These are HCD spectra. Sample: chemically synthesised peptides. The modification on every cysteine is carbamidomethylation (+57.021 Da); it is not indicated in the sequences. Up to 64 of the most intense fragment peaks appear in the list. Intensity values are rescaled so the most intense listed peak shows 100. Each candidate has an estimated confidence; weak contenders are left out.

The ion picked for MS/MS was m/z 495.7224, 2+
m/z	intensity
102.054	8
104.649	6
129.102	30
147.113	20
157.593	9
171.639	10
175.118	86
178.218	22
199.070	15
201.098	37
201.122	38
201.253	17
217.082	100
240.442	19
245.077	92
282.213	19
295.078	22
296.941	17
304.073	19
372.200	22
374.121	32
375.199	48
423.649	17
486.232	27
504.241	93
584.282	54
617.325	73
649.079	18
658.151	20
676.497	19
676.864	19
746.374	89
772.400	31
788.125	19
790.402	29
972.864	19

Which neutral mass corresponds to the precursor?
Multiplying (m/z − 1.00728) by 2 gives a neutral mass of 989.430 Da.

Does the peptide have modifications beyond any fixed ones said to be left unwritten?
None.

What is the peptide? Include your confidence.
DEEIEAER
Estimated probability: 0.99

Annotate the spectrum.
imm E (102.054), y1+ (175.118), a2+ (217.082), b2+ (245.077), b3+ (374.121), y3+ (375.199), y4-H2O+ (486.232), y4+ (504.241), y5+ (617.325), y6+ (746.374)

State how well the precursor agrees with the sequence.
Referenced to the computed m/z of 495.7224, the error is +0.1 ppm.

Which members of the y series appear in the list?
y1, y3, y4, y5 and y6.

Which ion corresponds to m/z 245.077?
The peak at m/z 245.077 belongs to b2+, i.e. the first 2 residues (DE), charge 1+.